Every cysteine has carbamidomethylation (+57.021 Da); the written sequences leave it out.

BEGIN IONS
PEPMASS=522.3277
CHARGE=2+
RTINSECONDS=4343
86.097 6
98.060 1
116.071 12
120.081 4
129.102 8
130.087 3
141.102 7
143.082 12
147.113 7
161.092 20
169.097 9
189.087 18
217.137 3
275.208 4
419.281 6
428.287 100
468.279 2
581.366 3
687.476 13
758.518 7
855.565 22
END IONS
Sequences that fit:
1) STPASVLLKK (confidence 99%)
Modifications: none
Elemental formula: C47H86N12O14
Matched intensity: 88%
Bonds covered: 5 of 9
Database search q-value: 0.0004
Protein match: Large ribosomal subunit protein uL11 (rplK, Q88QP5)
Protein positions: 73-82
Species: Pseudomonas putida
Observed mass: 1042.641 Da
Stretches of unproven order: S1-T2, S5-L8
Peaks accounted for:
m/z 86.10: Imm-L/I
m/z 129.10: y1-18
m/z 130.09: y1-17
m/z 141.10: int PA-28
m/z 147.11: y1
m/z 161.09: a2
m/z 169.10: int PA
m/z 189.09: b2
m/z 275.21: y2
m/z 419.28: y8-18(2+)
m/z 428.29: y8(2+)
m/z 468.28: int PASVL
m/z 581.37: int PASVLL
m/z 687.48: y6
m/z 758.52: y7
m/z 855.57: y8

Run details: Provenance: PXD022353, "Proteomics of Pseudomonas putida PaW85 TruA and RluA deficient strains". The sample material stems from Pseudomonas putida KT2440. Protease for the digest: trypsin. The data come from LTQ Orbitrap XL.